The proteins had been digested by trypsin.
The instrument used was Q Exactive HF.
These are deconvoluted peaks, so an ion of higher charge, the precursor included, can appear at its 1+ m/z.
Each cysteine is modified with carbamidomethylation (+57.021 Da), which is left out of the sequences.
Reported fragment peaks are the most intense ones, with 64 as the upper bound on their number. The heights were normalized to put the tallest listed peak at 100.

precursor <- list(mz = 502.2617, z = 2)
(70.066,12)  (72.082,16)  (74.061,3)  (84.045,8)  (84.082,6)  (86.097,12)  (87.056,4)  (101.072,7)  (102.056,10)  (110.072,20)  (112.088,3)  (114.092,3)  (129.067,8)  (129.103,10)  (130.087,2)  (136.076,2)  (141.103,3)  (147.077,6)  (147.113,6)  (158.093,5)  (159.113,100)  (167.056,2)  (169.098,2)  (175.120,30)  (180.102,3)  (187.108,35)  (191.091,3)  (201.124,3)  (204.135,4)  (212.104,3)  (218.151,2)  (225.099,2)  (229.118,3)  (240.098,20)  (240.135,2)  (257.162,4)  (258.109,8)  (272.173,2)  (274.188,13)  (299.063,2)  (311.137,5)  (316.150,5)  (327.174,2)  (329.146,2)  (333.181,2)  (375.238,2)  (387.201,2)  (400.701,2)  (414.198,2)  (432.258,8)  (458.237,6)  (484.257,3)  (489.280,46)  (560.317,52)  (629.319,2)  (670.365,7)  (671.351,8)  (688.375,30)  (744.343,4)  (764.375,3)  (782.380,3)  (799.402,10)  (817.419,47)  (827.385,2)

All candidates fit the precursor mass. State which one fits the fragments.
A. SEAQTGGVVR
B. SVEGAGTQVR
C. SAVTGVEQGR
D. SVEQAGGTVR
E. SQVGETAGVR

Candidate D. Matched b and y fragment ions: 2 for A, 7 for B, 1 for C, 10 for D and 2 for E.

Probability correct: 99%
Fragment matches: [(72.08, "Imm-V"), (74.06, "Imm-T"), (84.05, "Imm-E-H2O"), (101.07, "Imm-Q"), (102.06, "Imm-E"), (112.09, "Imm-R-NH3"), (129.07, "internal-AG"), (158.09, "y1-NH3"), (159.11, "a2"), (169.10, "b2-H2O"), (175.12, "y1"), (187.11, "b2"), (201.12, "internal-TV"), (229.12, "internal-VE"), (240.10, "internal-EQ-H2O"), (257.16, "y2-NH3"), (258.11, "internal-EQ"), (274.19, "y2"), (311.14, "internal-EQA-H2O"), (316.15, "b3"), (329.15, "internal-EQA"), (375.24, "y3"), (400.70, "y8-NH3++"), (432.26, "y4"), (489.28, "y5"), (560.32, "y6"), (670.37, "y7-H2O"), (671.35, "y7-NH3"), (688.38, "y7"), (799.40, "y8-H2O"), (817.42, "y8")]